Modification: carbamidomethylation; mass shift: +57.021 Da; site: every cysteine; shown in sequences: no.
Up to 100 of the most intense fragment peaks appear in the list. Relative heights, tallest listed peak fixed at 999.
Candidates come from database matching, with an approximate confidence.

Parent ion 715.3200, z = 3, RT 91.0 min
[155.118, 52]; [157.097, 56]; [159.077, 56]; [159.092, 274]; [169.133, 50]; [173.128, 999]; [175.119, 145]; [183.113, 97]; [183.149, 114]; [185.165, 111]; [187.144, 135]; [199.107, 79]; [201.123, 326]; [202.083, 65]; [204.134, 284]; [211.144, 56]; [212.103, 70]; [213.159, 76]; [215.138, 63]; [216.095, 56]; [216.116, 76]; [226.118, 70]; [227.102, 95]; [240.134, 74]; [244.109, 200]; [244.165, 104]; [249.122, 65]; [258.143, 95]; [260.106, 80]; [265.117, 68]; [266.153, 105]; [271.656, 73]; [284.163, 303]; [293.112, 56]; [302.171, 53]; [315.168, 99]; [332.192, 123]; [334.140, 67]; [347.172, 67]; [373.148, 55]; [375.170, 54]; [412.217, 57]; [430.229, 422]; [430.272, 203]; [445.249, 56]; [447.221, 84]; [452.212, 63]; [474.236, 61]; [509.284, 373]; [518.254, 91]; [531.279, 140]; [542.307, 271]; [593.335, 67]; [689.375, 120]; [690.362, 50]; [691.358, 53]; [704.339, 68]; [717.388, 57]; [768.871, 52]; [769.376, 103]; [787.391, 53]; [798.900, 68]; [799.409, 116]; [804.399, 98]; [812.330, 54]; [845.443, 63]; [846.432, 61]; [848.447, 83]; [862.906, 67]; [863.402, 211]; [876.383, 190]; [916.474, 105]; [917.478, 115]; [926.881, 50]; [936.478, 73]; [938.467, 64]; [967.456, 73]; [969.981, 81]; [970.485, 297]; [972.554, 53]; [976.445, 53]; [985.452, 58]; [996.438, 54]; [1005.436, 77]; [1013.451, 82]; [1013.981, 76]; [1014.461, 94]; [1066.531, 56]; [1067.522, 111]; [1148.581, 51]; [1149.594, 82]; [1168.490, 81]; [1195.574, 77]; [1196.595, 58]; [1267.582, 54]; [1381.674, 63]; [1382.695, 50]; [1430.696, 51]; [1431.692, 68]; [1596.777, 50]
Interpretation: GVMQSPGGYVYEGDWADGQK
Assignment confidence: good
Modifications: none
Formula: C94H134N24O32S
Theoretical neutral mass: 2142.9317 Da
Precursor mass error: +3.0 ppm
Bond coverage: 9 of 19
Organism: Ruegeria pomeroyi
Observed mass: 2142.938 Da
Fragment annotation:
332.192	y3
447.221	y4
518.254	y5
704.339	y6
876.383	y8
1005.436	y9
1168.490	y10
1267.582	y11
157.097	b2
976.445	b10
258.143	y2-NH3
315.168	y3-NH3
159.092	immonium W
Another precursor seems to contribute: EFNAQKWDSAYDFPAAQR/3 at m/z 715.33, with y1 175.119, y4 445.249, y5 542.307, y6 689.375, y7 804.399

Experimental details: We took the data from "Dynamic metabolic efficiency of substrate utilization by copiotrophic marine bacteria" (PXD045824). Organisms in this study: Alteromonas macleodii and Ruegeria pomeroyi DSS-3. Conditions of this sample: strain: DSS-3; material: cells; medium: glucose + acetate. Proteins were cut into peptides with trypsin. Measurements were performed with Orbitrap Fusion as the instrument.